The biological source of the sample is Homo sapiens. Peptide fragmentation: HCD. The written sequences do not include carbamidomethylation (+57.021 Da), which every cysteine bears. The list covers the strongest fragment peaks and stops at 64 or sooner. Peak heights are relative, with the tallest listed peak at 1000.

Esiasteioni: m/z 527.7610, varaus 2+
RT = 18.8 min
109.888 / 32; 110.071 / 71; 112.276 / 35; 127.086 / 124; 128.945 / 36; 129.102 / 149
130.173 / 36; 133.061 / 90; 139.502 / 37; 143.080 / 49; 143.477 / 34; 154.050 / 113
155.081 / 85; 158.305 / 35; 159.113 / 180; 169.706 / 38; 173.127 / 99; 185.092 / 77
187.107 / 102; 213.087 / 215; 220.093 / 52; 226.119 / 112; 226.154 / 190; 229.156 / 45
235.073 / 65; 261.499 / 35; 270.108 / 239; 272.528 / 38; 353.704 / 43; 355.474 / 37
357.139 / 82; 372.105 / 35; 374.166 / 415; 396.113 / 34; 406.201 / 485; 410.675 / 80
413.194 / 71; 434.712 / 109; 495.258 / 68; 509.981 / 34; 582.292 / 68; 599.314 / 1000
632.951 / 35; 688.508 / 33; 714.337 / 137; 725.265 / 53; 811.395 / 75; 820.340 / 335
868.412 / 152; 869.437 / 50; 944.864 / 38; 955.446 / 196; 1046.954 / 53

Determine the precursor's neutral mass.
1053.507 Da, found by subtracting 1.00728 from the m/z and multiplying the difference by 2.

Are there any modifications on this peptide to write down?
No, none to report.

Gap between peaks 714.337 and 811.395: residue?
The match is proline (P): gap 97.058, residue mass 97.053.

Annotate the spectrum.
127.086 int. GP-CO
133.061 y1
155.081 int. GP
159.113 a2
185.092 int. PD-CO
187.107 b2
213.087 int. PD
220.093 y2
226.119 b3-H2O
226.154 int. PK
270.108 int. GPD
357.139 y4-NH3
374.166 y4
406.201 y8++
434.712 y9++
582.292 y6-NH3
599.314 y6
714.337 y7
811.395 y8
868.412 y9
955.446 y10

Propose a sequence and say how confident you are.
VSGPDPKPGSN - confident

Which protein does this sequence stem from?
Ubiquitin-like modifier-activating enzyme 1 (UBA1, P22314), residues 12 to 22.